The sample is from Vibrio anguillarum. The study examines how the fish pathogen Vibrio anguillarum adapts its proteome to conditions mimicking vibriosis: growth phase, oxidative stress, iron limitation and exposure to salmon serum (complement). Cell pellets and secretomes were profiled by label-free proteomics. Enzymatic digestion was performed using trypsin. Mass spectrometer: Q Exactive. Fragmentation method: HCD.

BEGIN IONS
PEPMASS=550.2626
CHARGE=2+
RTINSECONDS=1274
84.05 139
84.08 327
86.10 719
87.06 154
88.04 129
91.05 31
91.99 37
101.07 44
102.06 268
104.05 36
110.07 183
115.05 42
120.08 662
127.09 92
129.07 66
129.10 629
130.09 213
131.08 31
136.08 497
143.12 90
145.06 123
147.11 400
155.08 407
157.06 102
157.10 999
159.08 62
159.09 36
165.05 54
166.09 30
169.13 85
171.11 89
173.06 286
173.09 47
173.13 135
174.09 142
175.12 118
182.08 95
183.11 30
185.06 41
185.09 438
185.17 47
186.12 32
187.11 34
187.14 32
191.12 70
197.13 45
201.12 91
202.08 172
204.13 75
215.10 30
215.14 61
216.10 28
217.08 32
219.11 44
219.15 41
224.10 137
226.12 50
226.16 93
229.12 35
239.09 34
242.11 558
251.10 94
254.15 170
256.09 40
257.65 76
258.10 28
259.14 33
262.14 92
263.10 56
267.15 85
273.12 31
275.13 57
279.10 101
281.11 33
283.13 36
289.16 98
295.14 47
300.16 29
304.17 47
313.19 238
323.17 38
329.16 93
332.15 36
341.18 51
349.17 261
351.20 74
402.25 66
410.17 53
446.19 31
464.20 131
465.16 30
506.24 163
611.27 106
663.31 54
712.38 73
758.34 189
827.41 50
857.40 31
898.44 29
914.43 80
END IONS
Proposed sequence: SPGVFFDSDK as its M+1 isotope, 0.90
PTMs: none; Molecular formula: C50H71N11O17; Calculated mass: 1097.5029 Da; Explained intensity: 49%; Bonds covered: 9 of 9
Fragment assignments: 84.08 -> K-NH3 immonium, 88.04 -> D immonium, 120.08 -> F immonium, 129.10 -> y1-H2O, 130.09 -> y1-NH3, 147.11 -> y1, 157.10 -> a2, 185.09 -> b2, 224.10 -> b3-H2O, 242.11 -> b3, 254.15 -> int(PGV), 262.14 -> y2, 304.17 -> int(GVF), 313.19 -> a4, 323.17 -> b4-H2O, 332.15 -> y3-NH3, 341.18 -> b4, 349.17 -> y3, 410.17 -> int(FFD), 446.19 -> y4-H2O, 464.20 -> y4, 465.16 -> int(FDSD), 506.24 -> y9²⁺, 611.27 -> y5, 663.31 -> int(PGVFFD), 758.34 -> y6, 857.40 -> y7, 914.43 -> y8
Probably co-isolated: NSADYFLGGR/2 at m/z 550.26, with 175.12 -> y1, 202.08 -> b2, 273.12 -> b3, 289.16 -> y3, 402.25 -> y4, 712.38 -> y6, 827.41 -> y7, 898.44 -> y8